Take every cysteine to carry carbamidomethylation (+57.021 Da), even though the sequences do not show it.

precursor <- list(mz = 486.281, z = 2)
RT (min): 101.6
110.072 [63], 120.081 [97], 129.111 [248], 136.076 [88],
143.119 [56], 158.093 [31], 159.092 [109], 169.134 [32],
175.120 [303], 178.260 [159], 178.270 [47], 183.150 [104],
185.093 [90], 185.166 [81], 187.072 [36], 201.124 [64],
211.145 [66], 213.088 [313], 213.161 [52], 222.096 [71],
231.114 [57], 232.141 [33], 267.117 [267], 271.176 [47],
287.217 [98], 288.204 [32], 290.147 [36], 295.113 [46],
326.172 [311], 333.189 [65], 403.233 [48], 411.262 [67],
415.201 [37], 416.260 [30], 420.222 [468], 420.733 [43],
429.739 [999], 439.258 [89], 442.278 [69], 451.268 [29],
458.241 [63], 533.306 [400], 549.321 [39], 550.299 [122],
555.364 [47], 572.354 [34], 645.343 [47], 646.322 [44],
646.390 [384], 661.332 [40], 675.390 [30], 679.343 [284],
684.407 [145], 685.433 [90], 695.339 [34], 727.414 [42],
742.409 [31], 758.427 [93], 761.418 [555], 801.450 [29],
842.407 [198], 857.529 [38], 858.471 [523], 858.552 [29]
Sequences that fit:
  IPDLLSTGR 99%
Modified residues: none | Elemental formula: C42H74N12O14 | Theoretical neutral mass: 970.5447 Da | Bonds covered: 8 of 8 | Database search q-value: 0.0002 | Protein: sn-glycerol-3-phosphate transport system permease protein UgpA (ugpAch1, Q2K6L5) | Precursor neutral mass: 970.547 Da | Order taken from the database: none
Fragment matches:
110.072 [63] [?], 120.081 [97] [?], 129.111 [248] [?], 136.076 [88] [?],
143.119 [56] [?], 158.093 [31] [y1-NH3], 159.092 [109] [?], 169.134 [32] [?],
175.120 [303] [y1], 178.260 [159] [?], 178.270 [47] [?], 183.150 [104] [a2],
185.093 [90] [int PD-CO], 185.166 [81] [?], 187.072 [36] [?], 201.124 [64] [int LS],
211.145 [66] [b2], 213.088 [313] [int PD], 213.161 [52] [?], 222.096 [71] [?],
231.114 [57] [?], 232.141 [33] [y2], 267.117 [267] [?], 271.176 [47] [?],
287.217 [98] [?], 288.204 [32] [?], 290.147 [36] [?], 295.113 [46] [?],
326.172 [311] [b3], 333.189 [65] [y3], 403.233 [48] [?], 411.262 [67] [a4],
415.201 [37] [?], 416.260 [30] [?], 420.222 [468] [y4], 420.733 [43] [y8-H2O²⁺],
429.739 [999] [y8²⁺], 439.258 [89] [b4], 442.278 [69] [?], 451.268 [29] [?],
458.241 [63] [?], 533.306 [400] [y5], 549.321 [39] [?], 550.299 [122] [?],
555.364 [47] [?], 572.354 [34] [?], 645.343 [47] [?], 646.322 [44] [?],
646.390 [384] [y6], 661.332 [40] [?], 675.390 [30] [?], 679.343 [284] [?],
684.407 [145] [?], 685.433 [90] [?], 695.339 [34] [?], 727.414 [42] [?],
742.409 [31] [?], 758.427 [93] [?], 761.418 [555] [y7], 801.450 [29] [?],
842.407 [198] [?], 857.529 [38] [?], 858.471 [523] [y8], 858.552 [29] [?]
Further peaks fit a co-eluting peptide: MYEFLDR (2+), giving y2 290.147, b2 295.113, y3 403.233, y4 550.299, y5 679.343, y6 842.407

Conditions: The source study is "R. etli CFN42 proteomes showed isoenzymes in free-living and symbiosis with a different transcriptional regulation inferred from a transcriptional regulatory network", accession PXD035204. This one is from Rhizobium etli CFN 42. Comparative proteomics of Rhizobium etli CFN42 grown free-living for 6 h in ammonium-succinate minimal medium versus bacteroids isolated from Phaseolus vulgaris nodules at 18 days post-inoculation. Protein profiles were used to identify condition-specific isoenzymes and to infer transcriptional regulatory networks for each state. Recorded for this sample: strain: CFN42; material: bacteroids from root nodules; setting: symbiosis with Phaseolus vulgaris; time: 18 days post-inoculation. Proteins were proteolysed with trypsin. Instrument = LTQ; fragmentation = HCD.